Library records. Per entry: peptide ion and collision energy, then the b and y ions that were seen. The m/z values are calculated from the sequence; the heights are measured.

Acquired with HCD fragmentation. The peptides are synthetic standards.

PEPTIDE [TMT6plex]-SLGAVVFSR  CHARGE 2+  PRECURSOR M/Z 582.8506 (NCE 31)
- 175.119 -> 7402 (y1+)
- 262.151 -> 700 (y2+)
- 317.202 -> 3701 (b1+)
- 409.219 -> 900 (y3+)
- 430.286 -> 2400 (b2+)
- 487.308 -> 1200 (b3+)
- 508.288 -> 700 (y4+)
- 558.345 -> 3501 (b4+)
- 607.356 -> 700 (y5+)
- 657.413 -> 9301 (b5+)
- 678.393 -> 700 (y6+)
- 735.415 -> 4399 (y7+)
- 756.482 -> 9999 (b6+)
- 848.499 -> 3999 (y8+)
- 903.550 -> 3401 (b7+)
- 990.582 -> 3100 (b8+)

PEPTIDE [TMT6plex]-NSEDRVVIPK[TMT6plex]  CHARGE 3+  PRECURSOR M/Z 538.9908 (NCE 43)
- 237.168 -> 900 (y2++)
- 344.213 -> 1000 (b1+)
- 376.276 -> 2400 (y1+)
- 416.212 -> 2700 (b5++)
- 431.245 -> 1000 (b2+)
- 465.746 -> 700 (b6++)
- 470.829 -> 2400 (y6++)
- 473.328 -> 9999 (y2+)
- 515.280 -> 1400 (b7++)
- 528.342 -> 1300 (y7++)
- 560.288 -> 1899 (b3+)
- 571.822 -> 700 (b8++)
- 586.413 -> 800 (y3+)
- 620.348 -> 100 (b9++)
- 636.380 -> 200 (y9++)
- 675.315 -> 2099 (b4+)
- 685.481 -> 300 (y4+)
- 784.549 -> 500 (y5+)
- 831.416 -> 100 (b5+)
- 1029.553 -> 300 (b7+)
- 1142.637 -> 200 (b8+)

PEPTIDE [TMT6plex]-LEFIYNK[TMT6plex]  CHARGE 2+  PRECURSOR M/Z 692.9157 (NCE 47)
- 343.254 -> 5200 (b1+)
- 376.276 -> 4199 (y1+)
- 472.297 -> 9999 (b2+)
- 490.319 -> 2600 (y2+)
- 619.365 -> 5898 (b3+)
- 653.382 -> 2600 (y3+)
- 732.449 -> 1700 (b4+)
- 766.466 -> 700 (y4+)
- 895.513 -> 400 (b5+)
- 913.534 -> 500 (y5+)
- 1009.556 -> 100 (b6+)
- 1042.577 -> 300 (y6+)

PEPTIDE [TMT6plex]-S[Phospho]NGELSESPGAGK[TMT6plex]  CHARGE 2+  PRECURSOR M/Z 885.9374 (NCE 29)
- 376.276 -> 2300 (y1+)
- 397.169 -> 2400 (b1+)
- 433.297 -> 3200 (y2+)
- 504.334 -> 1200 (y3+)
- 511.211 -> 400 (b2+)
- 561.356 -> 900 (y4+)
- 568.233 -> 700 (b3+)
- 658.409 -> 9999 (y5+)
- 697.276 -> 2300 (b4+)
- 745.441 -> 4799 (y6+)
- 810.360 -> 1800 (b5+)
- 874.483 -> 1500 (y7+)
- 961.515 -> 2800 (y8+)
- 1026.434 -> 600 (b7+)
- 1074.599 -> 1600 (y9+)
- 1113.466 -> 400 (b8+)
- 1203.642 -> 300 (y10+)
- 1260.663 -> 500 (y11+)
- 1374.706 -> 700 (y12+)

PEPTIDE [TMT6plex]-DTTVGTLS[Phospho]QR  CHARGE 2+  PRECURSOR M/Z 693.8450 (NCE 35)
- 175.119 -> 9999 (y1+)
- 303.178 -> 3999 (y2+)
- 345.197 -> 4199 (b1+)
- 446.245 -> 1200 (b2+)
- 547.292 -> 2800 (b3+)
- 646.361 -> 3300 (b4+)
- 703.382 -> 2300 (b5+)
- 804.430 -> 3100 (b6+)
- 917.514 -> 1200 (b7+)

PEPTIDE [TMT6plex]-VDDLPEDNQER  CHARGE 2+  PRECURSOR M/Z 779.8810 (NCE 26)
- 175.119 -> 1899 (y1+)
- 304.162 -> 100 (y2+)
- 329.239 -> 1400 (b1+)
- 432.220 -> 100 (y3+)
- 444.266 -> 2600 (b2+)
- 546.263 -> 6699 (y4+)
- 559.292 -> 9999 (b3+)
- 661.290 -> 1100 (y5+)
- 672.377 -> 3501 (b4+)
- 887.385 -> 2600 (y7+)
- 898.472 -> 1400 (b6+)
- 1000.469 -> 8798 (y8+)
- 1013.499 -> 5898 (b7+)
- 1115.496 -> 2199 (y9+)
- 1127.542 -> 400 (b8+)
- 1230.523 -> 1500 (y10+)
- 1255.600 -> 400 (b9+)
- 1384.643 -> 1500 (b10+)

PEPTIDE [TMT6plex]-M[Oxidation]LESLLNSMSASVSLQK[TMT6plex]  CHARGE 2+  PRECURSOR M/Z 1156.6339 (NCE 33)
- 376.276 -> 8900 (y1+)
- 377.206 -> 1400 (b1+)
- 490.290 -> 500 (b2+)
- 504.334 -> 6000 (y2+)
- 617.418 -> 3899 (y3+)
- 619.332 -> 1500 (b3+)
- 704.450 -> 9999 (y4+)
- 706.364 -> 1200 (b4+)
- 819.448 -> 1400 (b5+)
- 890.551 -> 5297 (y6+)
- 932.532 -> 1700 (b6+)
- 961.588 -> 3999 (y7+)
- 1046.575 -> 1000 (b7+)
- 1048.620 -> 5698 (y8+)
- 1133.607 -> 1200 (b8+)
- 1179.661 -> 1899 (y9+)
- 1264.648 -> 800 (b9+)
- 1266.693 -> 2700 (y10+)
- 1351.680 -> 900 (b10+)
- 1380.735 -> 3100 (y11+)
- 1422.717 -> 600 (b11+)
- 1493.819 -> 2199 (y12+)
- 1606.904 -> 800 (y13+)
- 1608.818 -> 400 (b13+)
- 1693.936 -> 1400 (y14+)
- 1822.978 -> 500 (y15+)
- 1936.062 -> 500 (y16+)
- 1936.992 -> 400 (b16+)